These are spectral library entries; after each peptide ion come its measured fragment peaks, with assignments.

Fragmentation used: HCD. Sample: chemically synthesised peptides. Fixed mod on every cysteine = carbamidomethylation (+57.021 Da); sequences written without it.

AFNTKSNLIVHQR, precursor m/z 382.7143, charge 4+
  110.071:15 (H immonium)
  120.081:100 (F immonium)
  129.102:40
  130.086:6
  136.076:12
  147.113:14
  156.076:11
  157.133:11
  159.112:6
  173.128:9
  175.118:25 (y1)
  185.128:9
  191.117:60 (a2)
  202.082:15 (internal SN)
  207.112:7
  213.122:6
  216.097:6 (internal NT)
  219.111:12 (b2)
  220.621:17 (y3^2)
  270.156:15 (y4^2)
  277.164:13
  303.177:21 (y2)
  315.165:7 (internal SNL)
  338.181:17
  340.907:6
  356.529:8
  357.865:15
  359.198:12
  371.868:13
  374.216:12
  374.705:7
  386.216:9
  399.233:11 (y10^3)
  431.246:9
  431.573:23
  435.269:8
  437.249:49 (y11^3)
  440.235:79 (y3)
  447.229:6
  451.266:25
  460.730:6
  466.250:6
  472.323:6
  474.267:7
  483.776:22 (y8^2)
  486.270:22 (y12^3)
  489.339:8
  503.292:21
  506.308:9
  517.304:6
  517.796:10
  524.794:7
  525.249:9
  534.289:7
  539.303:58 (y4)
  545.268:7 (b5-NH3)
  547.823:18 (y9^2)
  553.319:16
  564.349:23
  577.343:7
  598.348:9 (y10^2)
  617.357:10
  652.386:16 (y5)
  658.352:22
Match confidence: almost certain, 99%

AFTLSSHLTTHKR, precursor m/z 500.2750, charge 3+
  120.081:13 (F immonium)
  129.102:18
  147.112:8
  157.133:5
  166.053:11
  175.118:6 (y1)
  191.117:29 (a2)
  215.084:5
  219.112:16 (b2)
  226.154:4
  244.165:12
  253.084:5
  285.133:8
  320.159:5 (b3)
  340.131:5
  350.137:32
  372.259:6
  378.715:80
  421.569:11
  427.908:4
  450.907:6
  464.573:7
  467.737:5
  470.591:7
  478.587:4
  479.596:5
  481.250:5
  481.835:8
  482.224:7
  488.246:5
  490.276:11 (y8^2)
  490.728:10
  491.263:4
  491.758:6
  493.923:8
  494.272:44 (p-H2O^3)
  494.571:5
  504.289:6
  504.791:7
  533.791:22 (y9^2)
  536.251:5
  550.286:5
  550.782:6
  588.332:7
  590.332:24 (y10^2)
  606.831:13
  607.327:17
  614.301:5
  614.801:5
  619.276:5
  631.847:4 (y11-H2O^2)
  640.856:100 (y11^2)
  648.337:15
  649.336:24
  656.817:9
  659.369:5
  665.313:4
  693.335:5
  704.366:5
  714.387:7 (y12^2)
  755.372:5
  756.432:9
  757.422:5
  833.419:5
Match confidence: almost certain, 99%

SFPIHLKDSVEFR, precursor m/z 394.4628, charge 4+
  110.071:1 (H immonium)
  120.081:6 (F immonium)
  129.102:2
  162.091:2
  173.128:2
  175.119:2 (y1)
  183.149:6 (internal PI-CO)
  201.124:1
  207.112:52 (a2)
  211.143:3 (internal PI)
  217.113:1 (y3-H2O^2)
  235.107:9 (b2)
  243.116:4
  251.149:1 (internal IH)
  295.195:2
  322.187:6 (y2)
  349.212:1
  352.707:1
  359.185:2
  359.436:5
  363.689:5
  363.940:7
  375.436:1
  375.687:2
  377.534:3 (y9^3)
  379.940:4
  380.189:2
  387.882:1
  388.211:1
  396.224:2
  415.233:2 (y10^3)
  418.561:1
  418.893:1
  422.753:3
  431.761:7
  433.219:1 (y3-H2O)
  436.751:2
  440.729:1 (y7^2)
  441.578:8
  445.758:2
  447.581:100 (y11^3)
  451.229:12 (y3)
  464.254:1
  464.760:3
  473.271:4
  482.290:1
  488.273:1
  490.768:3
  496.602:7 (y12^3)
  497.272:9 (y8^2)
  506.257:2
  506.937:1
  510.281:2
  526.786:5
  534.289:1
  546.310:5
  550.296:1 (y4)
  556.798:2 (y9-H2O^2)
  565.800:21 (y9^2)
  575.341:1
  622.343:6 (y10^2)
  637.329:2 (y5)
  670.871:1 (y11^2)
  752.357:2 (y6)
Match confidence: almost certain, 99%

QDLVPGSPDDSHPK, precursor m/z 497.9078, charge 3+
  110.071:21 (H immonium)
  129.102:41 (y1-H2O)
  130.086:7 (y1-NH3)
  136.076:12
  143.118:7
  147.113:19 (y1)
  155.082:19 (internal PG)
  171.113:8
  181.061:5
  185.092:8 (internal SP)
  187.144:8
  196.108:7
  201.124:6 (internal DL-CO)
  213.087:9 (internal PD)
  214.118:5
  225.099:8 (internal SH)
  226.082:14 (b2-H2O)
  226.119:11 (y4-NH3^2)
  226.155:22 (y2-H2O)
  227.065:7 (b2-NH3)
  229.118:6 (internal DL)
  242.113:20 (internal PGS)
  244.093:30 (b2)
  244.166:100 (y2)
  283.138:8 (y5-H2O^2)
  312.158:7
  328.114:7 (internal PDD)
  339.167:28 (b3-H2O)
  340.160:8
  352.163:5
  357.177:57 (b3)
  370.171:5
  381.224:6 (y3)
  387.198:9
  389.180:6 (y7-H2O^2)
  398.185:39 (y7^2)
  407.230:14
  410.241:14
  411.225:8
  415.144:6 (internal SPDD)
  427.157:8
  428.252:6 (a4)
  432.695:8 (y8-H2O^2)
  438.234:34 (b4-H2O)
  455.151:14 (internal DDSH)
  456.246:24 (b4)
  468.257:19 (y4)
  500.282:5
  506.199:7
  518.738:7 (y10^2)
  524.210:28
  534.194:12
  552.204:28 (internal PDDSH)
  583.283:19 (y5)
  592.309:6 (b6-H2O)
  609.288:21
  698.311:39 (y6)
  769.383:6
  779.396:7
  793.309:5
  795.363:37 (y7)
  882.398:6 (y8)
  939.414:12 (y9)
  991.471:9
Match confidence: almost certain, 99%

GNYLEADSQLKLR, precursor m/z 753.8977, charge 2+
  130.392:3
  136.075:6 (Y immonium)
  157.066:3
  167.168:3
  172.071:8 (b2)
  175.117:18 (y1)
  288.202:26 (y2)
  306.030:4
  307.138:5 (a3)
  335.135:61 (b3)
  398.238:8
  403.204:6
  416.297:15 (y3)
  420.223:10 (a4)
  448.220:33 (b4)
  487.961:5
  529.379:11 (y4)
  530.293:8 (y9^2)
  534.253:6
  549.261:12
  560.230:10 (b5-NH3)
  577.260:24 (b5)
  586.836:46 (y10^2)
  592.266:5
  603.273:8
  631.267:9 (b6-NH3)
  632.281:5
  648.299:11 (b6)
  657.439:5 (y5)
  668.370:48 (y11^2)
  706.962:5
  716.874:5 (y12-NH3^2)
  722.326:11
  725.372:11
  730.882:5
  731.387:12
  731.884:18
  732.375:10
  735.367:10
  736.386:31
  736.878:15
  744.350:10
  744.481:56 (y6)
  744.896:54 (p-H2O^2)
  745.380:100 (p-NH3^2)
  748.593:5
  763.322:18 (b7)
  859.503:49 (y7)
  930.534:66 (y8)
  956.936:5
  978.413:6 (b9)
  1059.576:82 (y9)
  1074.456:6 (b10-NH3)
  1091.502:10 (b10)
  1099.883:5
  1172.660:25 (y10)
  1220.606:5
  1264.567:5
  1284.672:6
  1332.685:13 (b12)
Match confidence: almost certain, 99%